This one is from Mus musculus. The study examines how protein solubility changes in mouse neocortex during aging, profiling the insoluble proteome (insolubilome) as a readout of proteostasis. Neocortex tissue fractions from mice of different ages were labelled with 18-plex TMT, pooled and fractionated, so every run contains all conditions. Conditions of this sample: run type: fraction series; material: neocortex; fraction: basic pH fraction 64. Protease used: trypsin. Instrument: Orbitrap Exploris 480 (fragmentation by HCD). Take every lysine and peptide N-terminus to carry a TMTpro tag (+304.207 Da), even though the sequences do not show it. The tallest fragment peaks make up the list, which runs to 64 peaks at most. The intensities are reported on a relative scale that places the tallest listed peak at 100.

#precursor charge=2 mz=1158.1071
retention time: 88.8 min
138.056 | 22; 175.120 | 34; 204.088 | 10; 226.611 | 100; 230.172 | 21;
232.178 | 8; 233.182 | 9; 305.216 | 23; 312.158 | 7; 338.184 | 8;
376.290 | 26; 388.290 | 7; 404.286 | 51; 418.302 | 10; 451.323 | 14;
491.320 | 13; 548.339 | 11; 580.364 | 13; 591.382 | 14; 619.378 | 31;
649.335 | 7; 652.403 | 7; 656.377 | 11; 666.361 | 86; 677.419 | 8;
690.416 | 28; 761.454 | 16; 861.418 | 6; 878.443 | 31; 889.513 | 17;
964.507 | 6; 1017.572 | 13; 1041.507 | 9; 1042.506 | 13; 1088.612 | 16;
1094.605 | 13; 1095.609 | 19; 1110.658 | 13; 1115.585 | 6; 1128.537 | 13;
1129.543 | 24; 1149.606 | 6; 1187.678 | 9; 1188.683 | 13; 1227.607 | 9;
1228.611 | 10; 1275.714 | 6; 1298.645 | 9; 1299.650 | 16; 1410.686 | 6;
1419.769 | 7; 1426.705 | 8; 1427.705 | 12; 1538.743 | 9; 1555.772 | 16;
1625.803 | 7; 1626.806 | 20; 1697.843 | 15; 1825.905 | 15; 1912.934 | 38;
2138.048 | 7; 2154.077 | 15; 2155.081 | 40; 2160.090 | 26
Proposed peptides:
1. VSGAAAQQAVSYPDNLTYR | almost certain
PTMs: only the fixed ones
Molecular formula: C95[13C]7H160N26[15N]2O33
Calculated mass: 2314.1878 Da
Precursor mass error: +5.1 ppm
Bonds covered: 15 of 18
From protein: Diacylglycerol O-acyltransferase 1 (Dgat1, Q9Z2A7)
Precursor neutral mass: 2314.200 Da
Annotation:
138.056 | 22 <?>; 175.120 | 34 <y1>; 204.088 | 10 <?>; 226.611 | 100 <?>; 230.172 | 21 <?>;
232.178 | 8 <?>; 233.182 | 9 <?>; 305.216 | 23 <tag ion>; 312.158 | 7 <?>; 338.184 | 8 <y2>;
376.290 | 26 <a1>; 388.290 | 7 <?>; 404.286 | 51 <b1>; 418.302 | 10 <?>; 451.323 | 14 <?>;
491.320 | 13 <b2>; 548.339 | 11 <b3>; 580.364 | 13 <?>; 591.382 | 14 <a4>; 619.378 | 31 <b4>;
649.335 | 7 <y5-17>; 652.403 | 7 <?>; 656.377 | 11 <?>; 666.361 | 86 <y5>; 677.419 | 8 <?>;
690.416 | 28 <b5>; 761.454 | 16 <b6>; 861.418 | 6 <y7-17>; 878.443 | 31 <y7>; 889.513 | 17 <b7>;
964.507 | 6 <?>; 1017.572 | 13 <b8>; 1041.507 | 9 <y8>; 1042.506 | 13 <?>; 1088.612 | 16 <b9>;
1094.605 | 13 <?>; 1095.609 | 19 <?>; 1110.658 | 13 <?>; 1115.585 | 6 <?>; 1128.537 | 13 <y9>;
1129.543 | 24 <?>; 1149.606 | 6 <p-17^2>; 1187.678 | 9 <b10>; 1188.683 | 13 <b10+i>; 1227.607 | 9 <y10>;
1228.611 | 10 <y10+i>; 1275.714 | 6 <?>; 1298.645 | 9 <y11>; 1299.650 | 16 <?>; 1410.686 | 6 <?>;
1419.769 | 7 <b12-18>; 1426.705 | 8 <y12>; 1427.705 | 12 <y12+i>; 1538.743 | 9 <?>; 1555.772 | 16 <?>;
1625.803 | 7 <y14>; 1626.806 | 20 <?>; 1697.843 | 15 <?>; 1825.905 | 15 <?>; 1912.934 | 38 <?>;
2138.048 | 7 <?>; 2154.077 | 15 <?>; 2155.081 | 40 <?>; 2160.090 | 26 <?>